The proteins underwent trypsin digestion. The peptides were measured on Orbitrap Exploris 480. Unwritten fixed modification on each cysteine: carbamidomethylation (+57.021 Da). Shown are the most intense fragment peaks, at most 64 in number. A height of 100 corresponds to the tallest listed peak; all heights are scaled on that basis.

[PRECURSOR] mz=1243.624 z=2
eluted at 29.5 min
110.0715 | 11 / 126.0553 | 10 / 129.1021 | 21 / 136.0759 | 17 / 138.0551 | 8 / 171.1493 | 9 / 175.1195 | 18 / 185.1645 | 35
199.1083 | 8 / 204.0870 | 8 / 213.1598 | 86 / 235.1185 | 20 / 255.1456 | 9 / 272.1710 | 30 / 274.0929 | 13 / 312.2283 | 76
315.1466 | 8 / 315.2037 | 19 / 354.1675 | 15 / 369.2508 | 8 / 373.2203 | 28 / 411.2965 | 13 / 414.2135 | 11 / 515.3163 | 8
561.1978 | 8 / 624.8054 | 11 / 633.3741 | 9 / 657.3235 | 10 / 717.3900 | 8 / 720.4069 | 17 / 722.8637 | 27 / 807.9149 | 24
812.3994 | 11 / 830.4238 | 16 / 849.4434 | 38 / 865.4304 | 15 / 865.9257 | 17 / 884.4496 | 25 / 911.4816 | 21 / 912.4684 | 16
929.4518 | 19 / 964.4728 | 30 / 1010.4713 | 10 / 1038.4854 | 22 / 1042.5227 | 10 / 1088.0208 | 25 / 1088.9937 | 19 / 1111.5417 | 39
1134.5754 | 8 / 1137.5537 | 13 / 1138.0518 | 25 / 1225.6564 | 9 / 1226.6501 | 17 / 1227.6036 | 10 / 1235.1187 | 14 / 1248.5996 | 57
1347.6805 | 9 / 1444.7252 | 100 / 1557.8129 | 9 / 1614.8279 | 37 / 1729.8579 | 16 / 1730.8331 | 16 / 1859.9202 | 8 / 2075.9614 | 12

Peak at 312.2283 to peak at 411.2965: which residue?
The gap is 99.0682, which matches valine (V), residue mass 99.0684.

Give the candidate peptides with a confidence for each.
VIVVGCEN(deam)GLPVHFDESFITPR [very high]

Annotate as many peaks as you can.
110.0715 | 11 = imm. H / 126.0553 | 10 = none / 129.1021 | 21 = none / 136.0759 | 17 = none / 138.0551 | 8 = none / 171.1493 | 9 = none / 175.1195 | 18 = y1 / 185.1645 | 35 = a2
199.1083 | 8 = int(TP) / 204.0870 | 8 = none / 213.1598 | 86 = b2 / 235.1185 | 20 = none / 255.1456 | 9 = y2-NH3 / 272.1710 | 30 = y2 / 274.0929 | 13 = none / 312.2283 | 76 = b3
315.1466 | 8 = none / 315.2037 | 19 = none / 354.1675 | 15 = none / 369.2508 | 8 = int(IVVG) / 373.2203 | 28 = y3 / 411.2965 | 13 = b4 / 414.2135 | 11 = none / 515.3163 | 8 = none
561.1978 | 8 = none / 624.8054 | 11 = none / 633.3741 | 9 = y5 / 657.3235 | 10 = none / 717.3900 | 8 = none / 720.4069 | 17 = y6 / 722.8637 | 27 = y12 2+ / 807.9149 | 24 = y14 2+
812.3994 | 11 = none / 830.4238 | 16 = none / 849.4434 | 38 = y7 / 865.4304 | 15 = y15 2+ / 865.9257 | 17 = y15 2+ M+1 / 884.4496 | 25 = none / 911.4816 | 21 = none / 912.4684 | 16 = none
929.4518 | 19 = b9 / 964.4728 | 30 = y8 / 1010.4713 | 10 = none / 1038.4854 | 22 = y18 2+ / 1042.5227 | 10 = b10 / 1088.0208 | 25 = y19 2+ / 1088.9937 | 19 = none / 1111.5417 | 39 = y9
1134.5754 | 8 = none / 1137.5537 | 13 = y20 2+ / 1138.0518 | 25 = y20 2+ M+1 / 1225.6564 | 9 = none / 1226.6501 | 17 = none / 1227.6036 | 10 = none / 1235.1187 | 14 = precursor-NH3 2+ / 1248.5996 | 57 = y10
1347.6805 | 9 = y11 / 1444.7252 | 100 = y12 / 1557.8129 | 9 = y13 / 1614.8279 | 37 = y14 / 1729.8579 | 16 = y15 / 1730.8331 | 16 = none / 1859.9202 | 8 = none / 2075.9614 | 12 = y18

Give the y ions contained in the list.
y1, y2, y3, y5, y6, y7, y8, y9, y10, y11, y12, y13, y14, y15, y18, y19 and y20.